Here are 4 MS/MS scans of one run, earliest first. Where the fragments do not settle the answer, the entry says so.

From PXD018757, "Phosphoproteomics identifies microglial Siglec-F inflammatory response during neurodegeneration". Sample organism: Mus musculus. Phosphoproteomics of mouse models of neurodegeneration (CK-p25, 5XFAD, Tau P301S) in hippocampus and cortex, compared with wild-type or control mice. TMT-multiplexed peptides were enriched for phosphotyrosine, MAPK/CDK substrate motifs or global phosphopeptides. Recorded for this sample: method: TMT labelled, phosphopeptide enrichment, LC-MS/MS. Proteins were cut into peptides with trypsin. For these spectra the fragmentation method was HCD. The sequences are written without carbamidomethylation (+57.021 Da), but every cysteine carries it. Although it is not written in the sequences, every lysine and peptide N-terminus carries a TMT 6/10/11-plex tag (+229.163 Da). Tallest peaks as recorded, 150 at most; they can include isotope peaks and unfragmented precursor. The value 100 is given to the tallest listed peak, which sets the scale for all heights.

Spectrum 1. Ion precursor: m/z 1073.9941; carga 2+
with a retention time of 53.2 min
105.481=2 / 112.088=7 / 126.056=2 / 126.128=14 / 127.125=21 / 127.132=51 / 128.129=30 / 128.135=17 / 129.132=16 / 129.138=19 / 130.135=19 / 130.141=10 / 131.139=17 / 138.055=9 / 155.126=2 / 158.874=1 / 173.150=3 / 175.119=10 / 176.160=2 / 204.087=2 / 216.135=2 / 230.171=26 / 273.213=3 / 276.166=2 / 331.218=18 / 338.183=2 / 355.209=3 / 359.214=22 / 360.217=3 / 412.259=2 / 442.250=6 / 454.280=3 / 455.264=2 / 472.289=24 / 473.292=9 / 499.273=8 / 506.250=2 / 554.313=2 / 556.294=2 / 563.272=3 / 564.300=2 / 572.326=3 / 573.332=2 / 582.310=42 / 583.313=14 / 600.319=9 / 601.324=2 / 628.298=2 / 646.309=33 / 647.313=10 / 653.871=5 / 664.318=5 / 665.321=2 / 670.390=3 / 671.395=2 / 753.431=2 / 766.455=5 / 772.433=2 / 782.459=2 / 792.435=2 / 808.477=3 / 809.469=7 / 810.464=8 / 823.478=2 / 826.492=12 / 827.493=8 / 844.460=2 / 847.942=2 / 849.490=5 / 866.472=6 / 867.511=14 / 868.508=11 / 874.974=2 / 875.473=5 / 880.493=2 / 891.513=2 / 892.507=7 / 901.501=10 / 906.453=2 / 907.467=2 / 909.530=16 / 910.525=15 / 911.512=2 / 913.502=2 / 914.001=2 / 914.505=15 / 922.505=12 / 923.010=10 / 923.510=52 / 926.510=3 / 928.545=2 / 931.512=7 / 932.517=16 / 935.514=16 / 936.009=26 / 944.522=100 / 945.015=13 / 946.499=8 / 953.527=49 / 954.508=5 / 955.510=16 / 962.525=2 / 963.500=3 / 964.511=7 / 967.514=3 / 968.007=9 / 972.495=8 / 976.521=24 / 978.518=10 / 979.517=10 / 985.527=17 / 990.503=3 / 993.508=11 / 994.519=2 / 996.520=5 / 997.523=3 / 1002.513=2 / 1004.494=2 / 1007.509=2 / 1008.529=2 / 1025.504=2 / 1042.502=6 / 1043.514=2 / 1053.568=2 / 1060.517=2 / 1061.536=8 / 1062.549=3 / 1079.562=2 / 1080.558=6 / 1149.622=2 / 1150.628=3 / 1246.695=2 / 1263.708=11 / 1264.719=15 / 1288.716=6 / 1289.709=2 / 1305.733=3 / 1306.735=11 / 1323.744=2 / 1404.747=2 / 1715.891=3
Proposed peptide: EM[+15.9949]GT[+79.9663]PLADT[+79.9663]PTRPVTR
Conf.: confident, 99%
Alternative assignments: none
Chemical formula: C81[13C]4H146N23[15N]O34P2S
Marked peaks: y1 175.12 | y2 276.17 | y4 472.29 | y7 826.49 | y8 1007.51 | b1 359.21 | b2 506.25 | b3 563.27 | y4-H2O 454.28 | y4-NH3 455.26 | y7-H2O 808.48 | y7-NH3 809.47 | y8-H3PO4 909.53 | y12-H3PO4 1305.73 | b2-CH4SO 442.25 | b3-CH4SO 499.27 | b4-H3PO4 646.31 | b8-H3PO4 1042.50 | a1 331.22 | imm. R-NH3 112.09 | intact tag 230.17 | reporter 126.13 | reporter 127.13 | reporter 127.13 | reporter 128.13 | reporter 128.14 | reporter 129.13 | reporter 129.14 | reporter 130.14 | reporter 130.14 | reporter 131.14 | b1 iso1 360.22 | y4 iso1 473.29 | b4-H3PO4 iso1 647.31 | y7 iso1 827.49 | y8-H3PO4 iso1 910.53 | b8-H3PO4 iso1 1043.51

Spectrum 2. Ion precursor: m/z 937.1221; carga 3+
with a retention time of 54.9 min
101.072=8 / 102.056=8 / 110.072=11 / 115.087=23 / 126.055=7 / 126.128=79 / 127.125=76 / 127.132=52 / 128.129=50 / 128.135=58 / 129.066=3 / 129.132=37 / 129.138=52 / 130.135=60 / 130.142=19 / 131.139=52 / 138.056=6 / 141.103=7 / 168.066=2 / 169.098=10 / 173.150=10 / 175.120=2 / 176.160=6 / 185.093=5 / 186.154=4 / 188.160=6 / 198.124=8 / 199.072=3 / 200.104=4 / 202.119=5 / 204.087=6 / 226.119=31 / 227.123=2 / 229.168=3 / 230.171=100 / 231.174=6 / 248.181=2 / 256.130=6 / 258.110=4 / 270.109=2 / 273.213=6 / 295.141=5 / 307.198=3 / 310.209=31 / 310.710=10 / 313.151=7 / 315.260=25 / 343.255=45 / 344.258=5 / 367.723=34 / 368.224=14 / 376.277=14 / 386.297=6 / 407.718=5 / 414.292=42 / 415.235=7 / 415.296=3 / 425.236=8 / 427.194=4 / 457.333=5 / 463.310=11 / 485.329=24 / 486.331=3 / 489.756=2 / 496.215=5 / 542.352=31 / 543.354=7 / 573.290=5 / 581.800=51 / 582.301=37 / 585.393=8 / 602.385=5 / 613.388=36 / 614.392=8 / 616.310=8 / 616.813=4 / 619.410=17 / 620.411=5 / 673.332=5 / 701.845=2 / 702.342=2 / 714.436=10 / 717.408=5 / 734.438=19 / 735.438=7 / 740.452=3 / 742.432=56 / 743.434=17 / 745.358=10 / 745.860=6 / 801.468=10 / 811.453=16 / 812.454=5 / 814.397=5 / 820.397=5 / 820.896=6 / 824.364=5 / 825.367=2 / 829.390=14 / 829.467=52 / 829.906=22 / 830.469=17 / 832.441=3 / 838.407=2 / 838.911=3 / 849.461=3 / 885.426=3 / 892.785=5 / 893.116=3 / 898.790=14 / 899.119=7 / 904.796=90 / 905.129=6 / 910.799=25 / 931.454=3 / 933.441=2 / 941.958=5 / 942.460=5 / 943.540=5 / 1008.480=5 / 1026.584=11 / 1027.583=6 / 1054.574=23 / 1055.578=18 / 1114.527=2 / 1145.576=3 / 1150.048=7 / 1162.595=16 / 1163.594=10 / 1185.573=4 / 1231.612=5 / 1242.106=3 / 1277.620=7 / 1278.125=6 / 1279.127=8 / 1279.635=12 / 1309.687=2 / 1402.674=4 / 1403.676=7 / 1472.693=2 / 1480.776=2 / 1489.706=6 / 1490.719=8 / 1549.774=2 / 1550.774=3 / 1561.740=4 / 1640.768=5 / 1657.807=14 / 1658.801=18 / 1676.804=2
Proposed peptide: LAAGAESPQPASGNS[+79.9663]PSEDDRSK
Conf.: confident, 99%
Alternative assignments: none
Chemical formula: C107[13C]8H188N31[15N]2O46P
Marked peaks: y1 376.28 | y2 463.31 | y3 619.41 | y3^2 310.21 | y4 734.44 | y4^2 367.72 | y5 849.46 | y5^2 425.24 | y6^2 489.76 | y8 1162.60 | y8^2 581.80 | b1 343.26 | b2 414.29 | b3 485.33 | b4 542.35 | b5 613.39 | b6 742.43 | b7 829.47 | b9 1054.57 | b12 1309.69 | b14 1480.78 | y3-NH3 602.39 | y4-NH3 717.41 | y5-NH3 832.44 | y8-NH3 1145.58 | y8-NH3^2 573.29 | y9-H3PO4 1231.61 | y9-H3PO4^2 616.31 | y10-H3PO4^2 673.33 | y11-H3PO4 1402.67 | y11-H3PO4^2 701.85 | y12-H3PO4 1489.71 | y12-H3PO4^2 745.36 | y14-H3PO4 1657.81 | y16-H3PO4^2 941.96 | b7-H2O 811.45 | b15-H3PO4 1549.77 | a1 315.26 | a2 386.30 | a3 457.33 | a5 585.39 | a6 714.44 | a7 801.47 | a9 1026.58 | prec-NH3^3 931.45 | AG internal 129.07 | PA-CO internal 141.10 | PA internal 169.10 | SP internal 185.09 | PQ-CO internal 198.12 | AAG internal 200.10 | PQ internal 226.12 | PAS internal 256.13 | GAE internal 258.11 | SPQ-H2O internal 295.14 | SPQ internal 313.15 | PASGN internal 427.19 | imm. Q 101.07 | imm. E 102.06 | intact tag 230.17 | reporter 126.13 | reporter 127.13 | reporter 127.13 | reporter 128.13 | reporter 128.14 | reporter 129.13 | reporter 129.14 | reporter 130.14 | reporter 130.14 | reporter 131.14 | PQ internal iso1 227.12 | intact tag iso1 231.17 | y3^2 iso1 310.71 | b1 iso1 344.26 | y4^2 iso1 368.22 | b2 iso1 415.30 | b3 iso1 486.33 | b4 iso1 543.35 | y8^2 iso1 582.30 | b5 iso1 614.39 | y9-H3PO4^2 iso1 616.81 | y3 iso1 620.41 | y11-H3PO4^2 iso1 702.34 | y4 iso1 735.44 | b6 iso1 743.43 | y12-H3PO4^2 iso1 745.86 | b7-H2O iso1 812.45 | b7 iso1 830.47 | y16-H3PO4^2 iso1 942.46 | a9 iso1 1027.58 | b9 iso1 1055.58 | y8 iso1 1163.59 | y11-H3PO4 iso1 1403.68 | y12-H3PO4 iso1 1490.72 | b15-H3PO4 iso1 1550.77 | y14-H3PO4 iso1 1658.80

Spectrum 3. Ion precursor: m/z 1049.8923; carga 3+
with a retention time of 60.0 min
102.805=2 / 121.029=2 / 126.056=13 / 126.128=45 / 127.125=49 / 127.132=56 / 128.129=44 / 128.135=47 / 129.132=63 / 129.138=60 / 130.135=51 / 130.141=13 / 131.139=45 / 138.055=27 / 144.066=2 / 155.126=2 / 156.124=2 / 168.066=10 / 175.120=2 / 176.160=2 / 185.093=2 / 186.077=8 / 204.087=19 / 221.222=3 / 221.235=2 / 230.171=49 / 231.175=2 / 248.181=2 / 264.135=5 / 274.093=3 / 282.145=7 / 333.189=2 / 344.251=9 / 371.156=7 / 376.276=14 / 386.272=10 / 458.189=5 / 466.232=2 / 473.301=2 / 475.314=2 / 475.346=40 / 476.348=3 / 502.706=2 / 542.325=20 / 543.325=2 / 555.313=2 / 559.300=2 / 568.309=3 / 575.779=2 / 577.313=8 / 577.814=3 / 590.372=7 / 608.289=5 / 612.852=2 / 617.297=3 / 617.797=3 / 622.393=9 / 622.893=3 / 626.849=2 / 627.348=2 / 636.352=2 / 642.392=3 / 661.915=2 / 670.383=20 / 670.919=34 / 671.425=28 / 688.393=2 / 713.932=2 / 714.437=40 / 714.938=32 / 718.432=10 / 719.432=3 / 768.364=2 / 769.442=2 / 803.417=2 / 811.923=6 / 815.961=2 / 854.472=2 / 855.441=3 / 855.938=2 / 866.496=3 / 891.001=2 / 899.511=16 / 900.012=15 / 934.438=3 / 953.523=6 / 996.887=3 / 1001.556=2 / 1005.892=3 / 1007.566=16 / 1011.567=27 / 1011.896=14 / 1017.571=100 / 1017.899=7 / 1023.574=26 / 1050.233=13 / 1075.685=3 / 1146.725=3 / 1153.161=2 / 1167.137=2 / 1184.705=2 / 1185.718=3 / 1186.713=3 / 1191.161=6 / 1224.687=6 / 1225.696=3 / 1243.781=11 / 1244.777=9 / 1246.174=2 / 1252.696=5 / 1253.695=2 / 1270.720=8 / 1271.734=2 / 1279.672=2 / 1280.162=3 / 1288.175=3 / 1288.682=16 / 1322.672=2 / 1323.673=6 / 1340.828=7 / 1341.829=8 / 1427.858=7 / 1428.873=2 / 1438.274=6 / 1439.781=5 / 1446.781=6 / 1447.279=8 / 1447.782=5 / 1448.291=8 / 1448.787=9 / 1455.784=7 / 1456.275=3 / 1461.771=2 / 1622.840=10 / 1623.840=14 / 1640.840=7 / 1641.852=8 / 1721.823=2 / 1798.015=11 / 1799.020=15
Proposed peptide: RSS[+79.9663]QPSPTTVPASDSPPAKQDVK
Conf.: tentative, 60%
Alternative assignments: RSSQPS[+79.9663]PTTVPASDSPPAKQDVK - doubtful, 30%; RS[+79.9663]SQPSPTTVPASDSPPAKQDVK - doubtful, 5%
Marked peaks, assuming the first: y1 376.28 | y2 475.35 | y3 590.37 | y4 718.43 | y5 1075.69 | y6 1146.73 | y7 1243.78 | y7^2 622.39 | y8 1340.83 | y8^2 670.92 | y9 1427.86 | y9^2 714.44 | y13 1798.02 | y13^2 899.51 | b1 386.27 | b2 473.30 | b4 768.36 | b8^2 575.78 | y8-H2O^2 661.92 | y13-NH3^2 891.00 | y20-NH3^2 1246.17 | b3-H3PO4 542.33 | b4-H3PO4 670.38 | b6-H3PO4 854.47 | b6-H2O 934.44 | b9-H3PO4^2 577.31 | b9-H2O^2 617.30 | b10-H3PO4 1252.70 | b10-H3PO4^2 626.85 | b14-H3PO4 1622.84 | b14-H3PO4^2 811.92 | b15-H3PO4^2 855.44 | b21-H3PO4^2 1288.18 | PSP-H2O internal 264.14 | PSP internal 282.15 | PASD internal 371.16 | PASDS internal 458.19 | PAKQD internal 769.44 | PPAKQD internal 866.50 | intact tag 230.17 | reporter 126.13 | reporter 127.13 | reporter 127.13 | reporter 128.13 | reporter 128.14 | reporter 129.13 | reporter 129.14 | reporter 130.14 | reporter 130.14 | reporter 131.14 | intact tag iso1 231.18 | y2 iso1 476.35 | b3-H3PO4 iso1 543.33 | b9-H3PO4^2 iso1 577.81 | b9-H2O^2 iso1 617.80 | y7^2 iso1 622.89 | b10-H3PO4^2 iso1 627.35 | y8^2 iso1 671.43 | y9^2 iso1 714.94 | y4 iso1 719.43 | b15-H3PO4^2 iso1 855.94 | y13^2 iso1 900.01 | y7 iso1 1244.78 | b10-H3PO4 iso1 1253.70 | y8 iso1 1341.83 | y9 iso1 1428.87 | b14-H3PO4 iso1 1623.84 | y13 iso1 1799.02

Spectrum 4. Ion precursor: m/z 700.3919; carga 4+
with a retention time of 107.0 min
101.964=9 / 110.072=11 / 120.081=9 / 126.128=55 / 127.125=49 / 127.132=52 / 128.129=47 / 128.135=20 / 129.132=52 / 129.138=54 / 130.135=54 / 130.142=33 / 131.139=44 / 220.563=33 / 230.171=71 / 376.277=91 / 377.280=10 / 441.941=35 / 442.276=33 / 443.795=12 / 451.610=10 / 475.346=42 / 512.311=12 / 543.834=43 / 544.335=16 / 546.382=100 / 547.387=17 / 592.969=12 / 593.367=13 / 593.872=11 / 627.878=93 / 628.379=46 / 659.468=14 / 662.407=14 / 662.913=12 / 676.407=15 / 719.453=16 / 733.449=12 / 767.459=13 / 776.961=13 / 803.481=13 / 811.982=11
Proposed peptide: AKEVAEVS[+79.9663]PLSAANM[+15.9949]SIAVK
Conf.: confident, 98%
Alternative assignments: none
Chemical formula: C111[13C]12H212N26[15N]3O39PS
Marked peaks: y1 376.28 | y2 475.35 | y3 546.38 | y4 659.47 | b4^2 443.80 | b6^2 543.83 | b7^2 593.37 | b8-H3PO4^2 627.88 | b9-H3PO4^2 676.41 | b12-H3PO4^2 811.98 | intact tag 230.17 | reporter 126.13 | reporter 127.13 | reporter 127.13 | reporter 128.13 | reporter 128.14 | reporter 129.13 | reporter 129.14 | reporter 130.14 | reporter 130.14 | reporter 131.14 | y1 iso1 377.28 | b6^2 iso1 544.34 | y3 iso1 547.39 | b7^2 iso1 593.87 | b8-H3PO4^2 iso1 628.38